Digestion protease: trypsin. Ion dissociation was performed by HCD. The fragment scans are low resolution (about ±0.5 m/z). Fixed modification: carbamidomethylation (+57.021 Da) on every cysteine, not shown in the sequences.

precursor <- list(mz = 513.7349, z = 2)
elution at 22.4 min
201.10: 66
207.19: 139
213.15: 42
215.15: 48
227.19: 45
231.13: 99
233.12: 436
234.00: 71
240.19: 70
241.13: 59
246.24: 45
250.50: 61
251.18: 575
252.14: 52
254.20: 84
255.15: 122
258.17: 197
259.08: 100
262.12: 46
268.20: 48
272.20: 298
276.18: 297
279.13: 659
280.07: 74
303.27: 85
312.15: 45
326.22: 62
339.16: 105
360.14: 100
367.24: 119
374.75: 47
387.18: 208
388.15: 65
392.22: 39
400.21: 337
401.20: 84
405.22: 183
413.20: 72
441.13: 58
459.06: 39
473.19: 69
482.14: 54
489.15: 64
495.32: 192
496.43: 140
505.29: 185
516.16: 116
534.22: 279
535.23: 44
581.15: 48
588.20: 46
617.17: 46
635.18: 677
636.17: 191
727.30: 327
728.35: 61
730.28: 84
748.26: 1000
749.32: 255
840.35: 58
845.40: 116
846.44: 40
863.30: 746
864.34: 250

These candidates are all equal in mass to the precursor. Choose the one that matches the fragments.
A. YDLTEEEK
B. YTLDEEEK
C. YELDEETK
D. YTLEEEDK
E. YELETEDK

Candidate A: YDLTEEEK. Matched b and y fragment ions: 9 for A, 4 for B, 2 for C, 3 for D and 6 for E.

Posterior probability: 0.99
Annotated peaks: 748.26 (y(6)), 863.30 (y(7)), 635.18 (y(5)), 279.13 (b(2)), 251.18 (a(2)), 276.18 (y(2)), 534.22 (y(4)), 749.32 (y(6) M+1), 864.34 (y(7) M+1), 387.18 (y(3)-H2O), 258.17 (y(2)-H2O), 636.17 (y(5) M+1), 405.22 (y(3)), 845.40 (y(7)-H2O), 516.16 (y(4)-H2O), 730.28 (y(6)-H2O), 374.75 (y(6)²⁺), 617.17 (y(5)-H2O), 535.23 (y(4) M+1), 392.22 (b(3))